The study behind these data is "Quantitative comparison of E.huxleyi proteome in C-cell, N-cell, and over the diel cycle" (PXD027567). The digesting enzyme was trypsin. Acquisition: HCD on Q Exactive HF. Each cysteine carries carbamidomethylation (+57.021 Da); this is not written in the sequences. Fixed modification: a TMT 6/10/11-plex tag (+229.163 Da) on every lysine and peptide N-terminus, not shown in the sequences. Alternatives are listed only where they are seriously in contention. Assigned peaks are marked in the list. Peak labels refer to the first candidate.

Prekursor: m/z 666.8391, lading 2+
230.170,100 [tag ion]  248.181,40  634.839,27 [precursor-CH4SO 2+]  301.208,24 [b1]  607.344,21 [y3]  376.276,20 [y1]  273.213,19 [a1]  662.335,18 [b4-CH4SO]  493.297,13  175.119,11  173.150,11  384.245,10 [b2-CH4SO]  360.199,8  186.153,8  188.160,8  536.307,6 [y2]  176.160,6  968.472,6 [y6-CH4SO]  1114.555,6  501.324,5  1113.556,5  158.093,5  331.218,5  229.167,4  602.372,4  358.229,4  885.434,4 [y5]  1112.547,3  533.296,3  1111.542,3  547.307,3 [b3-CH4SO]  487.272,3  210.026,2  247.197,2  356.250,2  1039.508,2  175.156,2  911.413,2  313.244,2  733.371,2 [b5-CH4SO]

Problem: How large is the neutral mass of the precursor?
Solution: Multiplying (m/z − 1.00728) by 2 gives a neutral mass of 1331.664 Da.

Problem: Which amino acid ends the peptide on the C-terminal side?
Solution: Lysine, symbol K.

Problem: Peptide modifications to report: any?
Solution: Yes, namely oxidation on M2.

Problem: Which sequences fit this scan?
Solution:
  AM(ox)YDACK (prob. 0.99)